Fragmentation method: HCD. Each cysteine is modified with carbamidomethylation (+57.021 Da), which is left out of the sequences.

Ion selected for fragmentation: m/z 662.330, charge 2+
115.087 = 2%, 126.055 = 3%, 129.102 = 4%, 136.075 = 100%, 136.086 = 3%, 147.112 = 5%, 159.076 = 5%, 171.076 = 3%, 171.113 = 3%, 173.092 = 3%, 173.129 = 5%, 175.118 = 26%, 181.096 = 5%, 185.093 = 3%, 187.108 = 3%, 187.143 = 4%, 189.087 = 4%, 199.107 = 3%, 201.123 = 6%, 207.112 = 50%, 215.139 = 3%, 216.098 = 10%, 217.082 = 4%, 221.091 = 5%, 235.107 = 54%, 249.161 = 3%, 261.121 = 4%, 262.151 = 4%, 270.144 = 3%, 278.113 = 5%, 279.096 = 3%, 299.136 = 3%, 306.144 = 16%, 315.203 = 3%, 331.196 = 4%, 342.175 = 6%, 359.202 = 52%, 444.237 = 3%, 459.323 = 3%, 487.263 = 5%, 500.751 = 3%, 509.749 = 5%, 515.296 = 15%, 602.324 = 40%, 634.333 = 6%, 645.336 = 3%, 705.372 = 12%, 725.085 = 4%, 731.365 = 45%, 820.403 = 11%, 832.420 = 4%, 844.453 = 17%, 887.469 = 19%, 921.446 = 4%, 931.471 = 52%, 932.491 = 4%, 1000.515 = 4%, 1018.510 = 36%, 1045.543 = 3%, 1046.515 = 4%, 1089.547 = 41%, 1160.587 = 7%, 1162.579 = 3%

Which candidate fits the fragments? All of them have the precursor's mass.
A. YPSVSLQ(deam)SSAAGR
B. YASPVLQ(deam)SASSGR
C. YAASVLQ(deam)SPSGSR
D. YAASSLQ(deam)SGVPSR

D = YAASSLQ(deam)SGVPSR. Tally of matched b and y ions: 3 for A, 4 for B, 9 for C and 13 for D.

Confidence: 0.99
Assigned peaks: 136.075 = Imm-Y, 235.107 = b2, 931.471 = y9, 359.202 = y3, 207.112 = a2, 731.365 = y7, 1089.547 = y11, 602.324 = y6, 1018.510 = y10, 175.118 = y1, 844.453 = y8, 306.144 = b3, 515.296 = y5, 1160.587 = y12, 342.175 = y3-NH3, 201.123 = internal SL, 159.076 = internal AS, 173.129 = internal SL-CO, 262.151 = y2, 189.087 = internal Q(deam)S-CO, 217.082 = internal Q(deam)S, 185.093 = internal PS, 500.751 = y10-H2O^2+